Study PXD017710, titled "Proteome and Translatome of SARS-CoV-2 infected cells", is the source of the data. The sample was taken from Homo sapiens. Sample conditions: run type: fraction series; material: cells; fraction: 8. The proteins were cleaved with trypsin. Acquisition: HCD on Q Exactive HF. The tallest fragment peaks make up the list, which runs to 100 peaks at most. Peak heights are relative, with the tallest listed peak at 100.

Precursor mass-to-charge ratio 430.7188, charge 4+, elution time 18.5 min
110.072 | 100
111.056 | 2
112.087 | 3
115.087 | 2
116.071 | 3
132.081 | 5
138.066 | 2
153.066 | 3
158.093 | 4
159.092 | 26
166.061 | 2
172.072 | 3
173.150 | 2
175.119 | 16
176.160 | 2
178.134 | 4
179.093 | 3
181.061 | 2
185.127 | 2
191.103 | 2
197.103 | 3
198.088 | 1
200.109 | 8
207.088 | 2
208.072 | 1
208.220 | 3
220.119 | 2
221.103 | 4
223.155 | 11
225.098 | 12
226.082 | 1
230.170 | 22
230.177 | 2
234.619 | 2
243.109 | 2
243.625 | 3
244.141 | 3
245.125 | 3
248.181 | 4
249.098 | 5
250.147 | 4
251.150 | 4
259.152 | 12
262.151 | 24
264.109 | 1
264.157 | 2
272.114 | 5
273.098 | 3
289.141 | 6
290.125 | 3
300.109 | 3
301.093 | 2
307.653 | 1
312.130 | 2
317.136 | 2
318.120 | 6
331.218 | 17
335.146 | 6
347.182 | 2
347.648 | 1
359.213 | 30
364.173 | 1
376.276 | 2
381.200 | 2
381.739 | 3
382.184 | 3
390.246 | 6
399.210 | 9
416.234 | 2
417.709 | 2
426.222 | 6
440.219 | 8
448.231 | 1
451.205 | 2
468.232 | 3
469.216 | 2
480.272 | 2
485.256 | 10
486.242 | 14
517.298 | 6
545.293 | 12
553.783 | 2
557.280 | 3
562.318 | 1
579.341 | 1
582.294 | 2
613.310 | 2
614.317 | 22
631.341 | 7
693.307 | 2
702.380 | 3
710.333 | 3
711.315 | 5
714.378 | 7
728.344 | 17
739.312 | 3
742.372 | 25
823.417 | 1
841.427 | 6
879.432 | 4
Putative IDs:
1. (tmt)-EWS(-h2o)QHINGASHSR (prob. 80%)
2. something unlisted (prob. 20%)
Measured neutral mass: 1718.846 Da
Fragment assignments:
110.072 imm H
112.087 imm R-17
158.093 y1-17
159.092 imm W
172.072 NG internal
175.119 y1
191.103 y3-18^2+
197.103 SH-28 internal
198.088 S(-h2o)Q internal
200.109 y3^2+
207.088 SH-18 internal
223.155 HI-28 internal
225.098 SH internal
230.170 cleaved tag
234.619 y4-18^2+
243.109 NGA internal
243.625 y4^2+
244.141 y2-18
245.125 y2-17
251.150 HI internal
262.151 y2
307.653 y6^2+
312.130 SHS internal
317.136 S(-h2o)QH-18 internal
331.218 a1
335.146 S(-h2o)QH internal
359.213 b1
381.200 y3-18
382.184 y3-17
399.210 y3
440.219 b5^2+
448.231 S(-h2o)QHI internal
468.232 y4-18
469.216 y4-17
486.242 y4
517.298 a2
545.293 b2
553.783 b7^2+
557.280 y5
582.294 b8^2+
614.317 b3
710.333 y7-18
711.315 y7-17
714.378 a4
728.344 y7
742.372 b4
823.417 y8-18
841.427 y8
879.432 b5